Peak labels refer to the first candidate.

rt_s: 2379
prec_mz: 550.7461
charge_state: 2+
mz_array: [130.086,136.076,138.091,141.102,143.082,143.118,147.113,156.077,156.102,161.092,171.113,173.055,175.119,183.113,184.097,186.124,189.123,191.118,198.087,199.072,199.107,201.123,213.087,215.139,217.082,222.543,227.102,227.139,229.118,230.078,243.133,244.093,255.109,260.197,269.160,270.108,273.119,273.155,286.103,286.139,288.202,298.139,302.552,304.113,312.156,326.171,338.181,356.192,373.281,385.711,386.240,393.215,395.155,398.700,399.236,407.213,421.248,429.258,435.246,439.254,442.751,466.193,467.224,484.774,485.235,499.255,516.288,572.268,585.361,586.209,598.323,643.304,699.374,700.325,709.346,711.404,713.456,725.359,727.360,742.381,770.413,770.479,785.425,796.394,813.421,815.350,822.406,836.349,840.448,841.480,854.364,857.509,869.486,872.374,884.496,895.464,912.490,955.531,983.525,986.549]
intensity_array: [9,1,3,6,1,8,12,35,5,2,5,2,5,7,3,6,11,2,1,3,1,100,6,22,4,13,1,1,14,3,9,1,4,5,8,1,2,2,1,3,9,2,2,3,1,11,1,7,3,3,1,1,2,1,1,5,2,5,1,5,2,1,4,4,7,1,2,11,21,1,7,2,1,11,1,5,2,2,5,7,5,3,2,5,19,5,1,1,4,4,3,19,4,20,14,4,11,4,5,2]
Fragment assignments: y1 at 156.08 | y2 at 269.16 | y3 at 356.19 | y4 at 485.24 | y5 at 572.27 | y6 at 643.30 | y7 at 700.33 | y8 at 815.35 | y9 at 872.37 | b2 at 229.12 | b3 at 286.14 | y3-H2O at 338.18 | y4-H2O at 467.22 | y9-H2O at 854.36 | a2 at 201.12 | int. GDG at 230.08 | int. DGA at 244.09 | int. SES-H2O at 286.10 | int. SES at 304.11
Best candidate: DLGDGASESLH, probability 99%
Formula: C44H69N13O20 | Share of listed intensity explained: 38% | Organism: Cajanus cajan | Cleavage: one end was not made by the enzyme | Order not fixed by the main ion series: D1-L2

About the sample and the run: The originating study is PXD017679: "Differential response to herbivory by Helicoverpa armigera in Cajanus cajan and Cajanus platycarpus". Taxonomy: Cajanus cajan. For digestion, trypsin was used. The mass spectrometer was Q Exactive HF.